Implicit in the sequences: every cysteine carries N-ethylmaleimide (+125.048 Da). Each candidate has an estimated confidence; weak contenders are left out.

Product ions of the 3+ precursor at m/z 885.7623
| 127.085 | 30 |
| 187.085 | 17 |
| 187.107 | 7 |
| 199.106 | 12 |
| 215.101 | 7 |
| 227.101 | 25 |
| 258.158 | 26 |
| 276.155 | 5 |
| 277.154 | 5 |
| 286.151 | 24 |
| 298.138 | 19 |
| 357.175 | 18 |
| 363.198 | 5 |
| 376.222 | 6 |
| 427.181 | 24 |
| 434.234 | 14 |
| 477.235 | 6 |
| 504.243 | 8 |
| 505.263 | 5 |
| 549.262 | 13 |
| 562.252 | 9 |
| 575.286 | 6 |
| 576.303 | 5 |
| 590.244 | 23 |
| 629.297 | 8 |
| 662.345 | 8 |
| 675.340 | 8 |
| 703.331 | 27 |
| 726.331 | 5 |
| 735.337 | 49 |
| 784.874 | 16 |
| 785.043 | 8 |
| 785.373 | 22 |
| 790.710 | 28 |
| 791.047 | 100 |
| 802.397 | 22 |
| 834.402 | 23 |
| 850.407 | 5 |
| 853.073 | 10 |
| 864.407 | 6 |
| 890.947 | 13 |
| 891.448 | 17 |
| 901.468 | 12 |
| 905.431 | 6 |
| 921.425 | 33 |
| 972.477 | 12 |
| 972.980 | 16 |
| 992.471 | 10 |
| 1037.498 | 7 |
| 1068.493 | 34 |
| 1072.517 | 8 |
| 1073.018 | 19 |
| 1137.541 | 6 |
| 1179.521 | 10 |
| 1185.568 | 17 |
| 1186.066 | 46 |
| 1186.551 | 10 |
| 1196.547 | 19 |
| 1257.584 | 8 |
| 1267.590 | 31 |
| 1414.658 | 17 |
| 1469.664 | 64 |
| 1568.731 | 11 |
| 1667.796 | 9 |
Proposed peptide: VWPEAEYIVVPDAGHSAMEQGIEK - very high, 99%
Modified residues: none
Theoretical neutral mass: 2654.2687 Da
Precursor error: -1.3 ppm
Intensity explained: 53%
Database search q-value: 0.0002
Neutral mass: 2654.265 Da
Order taken from the database: V1-W2, P3-E4, A5-E6, P11-D12, G14-H15, M18-I22, E23-K24
Peak annotations: {"258.158": "a2", "276.155": "y2", "286.151": "b2", "298.138": "internal PEA", "376.222": "internal YIV", "427.181": "internal PEAE", "477.235": "internal AEYI", "505.263": "internal EYIV", "590.244": "internal PEAEY", "629.297": "y12++", "703.331": "internal PEAEYI", "726.331": "y14-H2O++", "735.337": "y14++", "784.874": "y15++", "785.373": "y15++ isotope", "790.710": "y22+++", "834.402": "y7", "890.947": "y17++", "891.448": "y17++ isotope", "905.431": "y8", "972.477": "y18++", "972.980": "y18++ isotope", "992.471": "y9", "1072.517": "y20++", "1073.018": "y20++ isotope", "1185.568": "y22++", "1186.066": "y22++ isotope", "1186.551": "y11", "1257.584": "y12", "1469.664": "y14", "1568.731": "y15", "1667.796": "y16"}
Likely also present: DVAAFAQFGSDLDASTR (2+, m/z 885.92): b2 215.101, b4 357.175, y3 363.198, y4 434.234, b5 504.243, y5 549.262, y6 662.345, b8 850.407, y8 864.407, y9 921.425, y10 1068.493, y11 1196.547, y12 1267.590, y13 1414.658

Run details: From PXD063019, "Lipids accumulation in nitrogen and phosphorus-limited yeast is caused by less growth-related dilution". Species listed for the study: Yarrowia lipolytica and Rhodotorula toruloides. The protein sample was treated with trypsin for digestion. Note that fragmentation was by HCD.